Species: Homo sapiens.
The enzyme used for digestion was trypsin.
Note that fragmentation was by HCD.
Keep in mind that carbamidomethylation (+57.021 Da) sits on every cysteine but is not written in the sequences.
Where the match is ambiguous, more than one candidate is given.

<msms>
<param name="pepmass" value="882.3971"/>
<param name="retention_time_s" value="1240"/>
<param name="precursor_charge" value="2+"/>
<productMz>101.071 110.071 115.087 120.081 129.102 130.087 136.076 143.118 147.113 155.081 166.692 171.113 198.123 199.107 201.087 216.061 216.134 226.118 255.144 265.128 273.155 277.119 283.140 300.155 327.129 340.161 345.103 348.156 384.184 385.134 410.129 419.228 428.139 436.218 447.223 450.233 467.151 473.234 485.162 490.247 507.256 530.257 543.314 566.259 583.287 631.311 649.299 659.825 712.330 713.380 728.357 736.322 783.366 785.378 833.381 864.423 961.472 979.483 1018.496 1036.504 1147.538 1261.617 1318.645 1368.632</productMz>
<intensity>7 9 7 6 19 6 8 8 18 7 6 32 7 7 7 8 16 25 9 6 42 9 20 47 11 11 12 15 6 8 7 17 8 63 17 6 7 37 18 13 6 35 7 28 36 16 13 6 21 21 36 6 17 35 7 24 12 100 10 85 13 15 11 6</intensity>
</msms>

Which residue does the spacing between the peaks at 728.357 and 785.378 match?
The step is 57.021; glycine (G) has residue mass 57.021 and matches it.

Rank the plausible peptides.
1. [+43.0058]-N[+0.9840]GETGPQGPPGPTGPGGDK (very high, 99%)

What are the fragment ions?
Q immonium: 101.07
y1-H2O: 129.10
y1-NH3: 130.09
y1: 147.11
internal GP: 155.08
internal PT-CO: 171.11
internal PQ-CO: 198.12
internal PT: 199.11
b2: 216.06
internal PQ: 226.12
internal GPQ: 283.14
internal PGGD: 327.13
internal GPQG: 340.16
b3: 345.10
y9-H2O^2+: 384.18
b4-H2O: 428.14
internal PPGPT: 450.23
y5: 473.23
b5-H2O: 485.16
y11^2+: 490.25
internal PPGPTG: 507.26
y6: 530.26
y7: 631.31
y15^2+: 659.83
y8: 728.36
y9: 785.38
y10-H2O: 864.42
y11-H2O: 961.47
y11: 979.48
y12-H2O: 1018.50
y12: 1036.50
y13-NH3: 1147.54
y14: 1261.62
y15: 1318.65